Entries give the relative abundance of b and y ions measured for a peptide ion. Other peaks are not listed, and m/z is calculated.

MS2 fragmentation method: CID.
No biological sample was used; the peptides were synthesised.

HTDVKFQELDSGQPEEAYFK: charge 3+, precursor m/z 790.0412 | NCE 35
1. 227.1082[10] = b4++
2. 239.1139[30] = b2+
3. 294.1812[50] = y2+
4. 354.1408[40] = b3+
5. 442.2134[40] = y7++
6. 453.2092[140] = b4+
7. 457.2445[70] = y3+
8. 493.2405[30] = b8++
9. 528.2817[110] = y4+
10. 549.7825[60] = b9++
11. 578.2695[20] = y10++
12. 581.3042[40] = b5+
13. 607.2960[220] = b10++
14. 635.7830[20] = y11++
15. 650.8120[50] = b11++
16. 657.3243[70] = y5+
17. 679.3228[80] = b12++
18. 692.3250[50] = y12++
19. 728.3726[30] = b6+
20. 743.3521[450] = b13++
21. 756.8463[20] = y13++
22. 820.8755[30] = y14++
23. 856.4312[60] = b7+
24. 883.4196[999] = y7+
25. 894.4098[20] = y15++
26. 920.9210[80] = b16++
27. 956.4396[70] = b17++
28. 958.4573[40] = y16++
29. 985.4738[30] = b8+
30. 1007.9915[80] = y17++
31. 1011.4782[70] = y8+
32. 1037.9713[140] = b18++
33. 1065.5049[180] = y18++
34. 1068.4996[200] = y9+
35. 1098.5579[40] = b9+
36. 1111.5055[90] = b19++
37. 1116.0288[230] = y19++
38. 1155.5317[320] = y10+
39. 1213.5848[30] = b10+
40. 1270.5586[170] = y11+
41. 1383.6427[50] = y12+
42. 1485.6969[30] = b13+
43. 1512.6853[30] = y13+

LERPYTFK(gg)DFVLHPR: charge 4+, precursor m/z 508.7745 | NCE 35
1. 175.1190[30] = y1+
2. 205.1190[40] = y3++
3. 243.1339[70] = b2+
4. 261.6610[70] = y4++
5. 272.1717[290] = y2+
6. 311.1952[30] = y5++
7. 330.1792[30] = b5++
8. 375.8770[110] = y8+++
9. 380.7030[130] = b6++
10. 384.7294[200] = y6++
11. 399.2350[100] = b3+
12. 409.2306[290] = y3+
13. 422.2155[10] = b9+++
14. 424.8998[350] = y9+++
15. 442.2429[230] = y7++
16. 454.2372[70] = b7++
17. 458.5823[180] = y10+++
18. 471.2383[50] = b10+++
19. 496.2878[90] = b4+
20. 522.3147[290] = y4+
21. 541.9558[20] = b12+++
22. 545.2877[80] = y12+++
23. 563.3118[340] = y8++
24. 575.3062[110] = b8++
25. 587.6422[50] = b13+++
26. 597.3214[769] = y13+++
27. 621.3831[130] = y5+
28. 632.8196[100] = b9++
29. 636.8460[230] = y9++
30. 640.3356[999] = y14+++
31. 659.3511[150] = b5+
32. 687.3699[100] = y10++
33. 706.3539[60] = b10++
34. 755.8881[70] = b11++
35. 760.3988[180] = b6+
36. 768.4515[30] = y6+
37. 812.4301[50] = b12++
38. 817.4279[20] = y12++
39. 883.4785[30] = y7+
40. 907.4672[50] = b7+

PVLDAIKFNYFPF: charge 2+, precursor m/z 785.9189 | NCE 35
1. 263.1390[330] = y2+
2. 310.2125[20] = b3+
3. 410.2074[100] = y3+
4. 425.2395[60] = b4+
5. 496.2766[40] = b5+
6. 573.2708[30] = y4+
7. 581.3188[20] = b10++
8. 609.3607[160] = b6+
9. 654.8530[20] = b11++
10. 687.3137[20] = y5+
11. 703.3793[130] = b12++
12. 737.4556[40] = b7+
13. 834.3821[30] = y6+
14. 884.5240[30] = b8+
15. 962.4771[110] = y7+
16. 998.5670[50] = b9+
17. 1075.5612[50] = y8+
18. 1146.5983[40] = y9+
19. 1161.6302[180] = b10+
20. 1261.6252[40] = y10+
21. 1308.6987[999] = b11+
22. 1374.7092[50] = y11+

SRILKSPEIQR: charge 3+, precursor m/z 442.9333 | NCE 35
1. 175.1190[110] = y1+
2. 208.6344[10] = y3++
3. 244.1404[60] = b2+
4. 273.1557[10] = y4++
5. 299.7054[40] = b5++
6. 303.1775[110] = y2+
7. 321.6821[929] = y5++
8. 343.2214[260] = b6++
9. 357.2245[320] = b3+
10. 365.1981[300] = y6++
11. 391.7478[20] = b7++
12. 416.2616[500] = y3+
13. 429.2456[50] = y7++
14. 456.2691[60] = b8++
15. 470.3085[230] = b4+
16. 485.7876[30] = y8++
17. 512.8111[30] = b9++
18. 542.3297[80] = y9++
19. 545.3042[310] = y4+
20. 576.8404[40] = b10++
21. 598.4035[999] = b5+
22. 642.3569[509] = y5+
23. 685.4355[180] = b6+
24. 729.3890[120] = y6+

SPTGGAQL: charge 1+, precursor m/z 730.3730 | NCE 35
1. 260.1605[60] = y2+
2. 286.1397[40] = b3+
3. 331.1976[20] = y3+
4. 343.1612[30] = b4+
5. 388.2191[30] = y4+
6. 400.1827[110] = b5+
7. 445.2405[160] = y5+
8. 471.2198[629] = b6+
9. 546.2882[340] = y6+
10. 599.2784[999] = b7+
11. 643.3409[100] = y7+

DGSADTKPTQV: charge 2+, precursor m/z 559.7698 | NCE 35
1. 173.0557[25] = b2+
2. 246.1448[51] = y2+
3. 260.0877[164] = b3+
4. 331.1248[139] = b4+
5. 347.1925[25] = y3+
6. 430.2296[38] = y8++
7. 437.2010[114] = b9++
8. 444.2453[619] = y4+
9. 446.1518[329] = b5+
10. 473.7456[152] = y9++
11. 501.2303[999] = b10++
12. 502.2564[190] = y10++
13. 547.1995[367] = b6+
14. 572.3402[240] = y5+
15. 673.3879[455] = y6+
16. 675.2944[506] = b7+
17. 772.3472[63] = b8+
18. 788.4149[569] = y7+
19. 859.4520[303] = y8+
20. 873.3948[240] = b9+
21. 946.4840[13] = y9+
22. 1001.4534[126] = b10+

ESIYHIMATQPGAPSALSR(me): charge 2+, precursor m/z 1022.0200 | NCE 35
1. 585.3173[10] = y12++
2. 630.2882[80] = b5+
3. 636.3081[10] = b11++
4. 644.3726[190] = y6+
5. 707.3796[20] = y14++
6. 715.4097[50] = y7+
7. 743.3723[200] = b6+
8. 772.4312[40] = y8+
9. 775.9090[90] = y15++
10. 857.4407[80] = y16++
11. 869.4839[999] = y9+
12. 874.4128[100] = b7+
13. 913.9827[10] = y17++
14. 927.9564[50] = b18++
15. 945.4499[160] = b8+
16. 957.4987[30] = y18++
17. 997.5425[160] = y10+
18. 1046.4976[90] = b9+
19. 1098.5902[200] = y11+
20. 1169.6273[200] = y12+
21. 1174.5562[350] = b10+
22. 1271.6089[20] = b11+
23. 1300.6678[350] = y13+
24. 1328.6304[10] = b12+
25. 1399.6675[100] = b13+
26. 1413.7518[110] = y14+
27. 1550.8108[30] = y15+
28. 1767.8734[10] = b17+
29. 1854.9055[10] = b18+

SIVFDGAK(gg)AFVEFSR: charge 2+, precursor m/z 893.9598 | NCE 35
1. 262.1510[30] = y2+
2. 300.1918[70] = b3+
3. 409.2194[260] = y3+
4. 428.2216[20] = y7++
5. 447.2602[30] = b4+
6. 502.2640[10] = b9++
7. 538.2620[689] = y4+
8. 549.2905[30] = y8++
9. 562.2871[80] = b5+
10. 584.8091[20] = y9++
11. 613.3198[110] = y10++
12. 619.3086[20] = b6+
13. 637.3304[490] = y5+
14. 670.8333[110] = y11++
15. 689.8537[30] = b12++
16. 690.3457[70] = b7+
17. 744.3675[649] = y12++
18. 763.3879[20] = b13++
19. 784.3988[739] = y6+
20. 793.9017[679] = y13++
21. 850.4437[20] = y14++
22. 855.4359[999] = y7+
23. 932.4836[220] = b8+
24. 1003.5207[170] = b9+
25. 1097.5739[529] = y8+
26. 1150.5891[130] = b10+
27. 1168.6110[150] = y9+
28. 1225.6324[799] = y10+
29. 1249.6576[280] = b11+
30. 1340.6593[390] = y11+
31. 1378.7002[130] = b12+
32. 1487.7278[200] = y12+
33. 1525.7686[60] = b13+
34. 1586.7961[40] = y13+
35. 1612.8005[40] = b14+

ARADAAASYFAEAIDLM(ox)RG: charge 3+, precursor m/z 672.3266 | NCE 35
1. 232.1404[49] = y2+
2. 304.1471[37] = y5++
3. 360.6891[12] = y6++
4. 379.1758[160] = y3+
5. 396.2076[25] = y7++
6. 414.2096[12] = b4+
7. 439.2118[25] = b9++
8. 460.7289[37] = y8++
9. 485.2467[12] = b5+
10. 492.2599[197] = y4+
11. 496.2475[49] = y9++
12. 512.7460[123] = b10++
13. 548.2645[197] = b11++
14. 556.2838[25] = b6+
15. 569.7817[62] = y10++
16. 607.2868[864] = y5+
17. 612.7858[666] = b12++
18. 627.3209[99] = b7+
19. 648.3044[999] = b13++
20. 651.3134[382] = y11++
21. 694.8294[25] = y12++
22. 704.8464[555] = b14++
23. 714.3529[74] = b8+
24. 720.3709[468] = y6+
25. 730.3480[37] = y13++
26. 762.3599[530] = b15++
27. 765.8665[49] = y14++
28. 791.4080[259] = y7+
29. 801.3851[25] = y15++
30. 818.9019[308] = b16++
31. 858.8985[37] = y16++
32. 877.4163[136] = b9+
33. 892.4196[370] = b17++
34. 894.4171[49] = y17++
35. 920.4506[136] = y8+
36. 991.4877[99] = y9+
37. 1024.4846[49] = b10+
38. 1095.5217[37] = b11+
39. 1138.5562[25] = y10+
40. 1224.5643[12] = b12+
41. 1295.6014[37] = b13+

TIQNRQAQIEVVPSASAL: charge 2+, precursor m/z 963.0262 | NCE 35
1. 343.1976[20] = b3+
2. 527.2936[30] = b9++
3. 545.2930[569] = y6+
4. 591.8149[20] = b10++
5. 641.3491[50] = b11++
6. 644.3614[220] = y7+
7. 690.8834[30] = b12++
8. 739.4097[10] = b13++
9. 741.4002[20] = b6+
10. 743.4298[30] = y8+
11. 812.4373[50] = b7+
12. 818.4443[50] = b15++
13. 855.9603[20] = y16++
14. 861.9603[100] = b16++
15. 872.4724[80] = y9+
16. 897.4789[110] = b17++
17. 912.5023[20] = y17++
18. 940.4959[70] = b8+
19. 985.5565[20] = y10+
20. 1053.5800[120] = b9+
21. 1113.6150[20] = y11+
22. 1182.6226[50] = b10+
23. 1184.6521[10] = y12+
24. 1281.6909[310] = b11+
25. 1380.7594[999] = b12+

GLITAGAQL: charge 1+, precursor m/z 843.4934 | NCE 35
1. 260.1605[20] = y2+
2. 385.2445[40] = b4+
3. 388.2191[50] = y4+
4. 456.2816[130] = b5+
5. 459.2562[190] = y5+
6. 513.3031[100] = b6+
7. 560.3038[370] = y6+
8. 584.3402[769] = b7+
9. 673.3879[130] = y7+
10. 712.3988[999] = b8+

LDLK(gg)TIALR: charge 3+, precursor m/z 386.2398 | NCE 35
1. 175.1190[10] = y1+
2. 180.1237[20] = y3++
3. 229.1183[100] = b2+
4. 236.6657[80] = y4++
5. 287.1896[80] = y5++
6. 288.2030[170] = y2+
7. 292.6738[160] = b4++
8. 342.2024[90] = b3+
9. 343.1976[110] = b5++
10. 359.2401[999] = y3+
11. 399.7396[280] = b6++
12. 408.2585[30] = y6++
13. 435.2582[70] = b7++
14. 464.8005[90] = y7++
15. 472.3242[140] = y4+
16. 522.3140[50] = y8++
17. 573.3719[90] = y5+
18. 584.3402[90] = b4+
19. 685.3879[70] = b5+

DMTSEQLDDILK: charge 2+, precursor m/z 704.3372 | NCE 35
1. 247.0747[140] = b2+
2. 260.1969[140] = y2+
3. 348.1224[220] = b3+
4. 373.2809[100] = y3+
5. 435.1544[30] = b4+
6. 487.2637[20] = y8++
7. 488.3079[310] = y4+
8. 530.7797[40] = y9++
9. 564.1970[180] = b5+
10. 581.3035[999] = y10++
11. 603.3348[579] = y5+
12. 646.8237[70] = y11++
13. 692.2556[160] = b6+
14. 716.4189[440] = y6+
15. 805.3397[290] = b7+
16. 844.4775[629] = y7+
17. 920.3666[130] = b8+
18. 973.5201[370] = y8+
19. 1035.3936[80] = b9+
20. 1060.5521[629] = y9+
21. 1148.4775[180] = b10+
22. 1161.5997[519] = y10+
23. 1261.5616[270] = b11+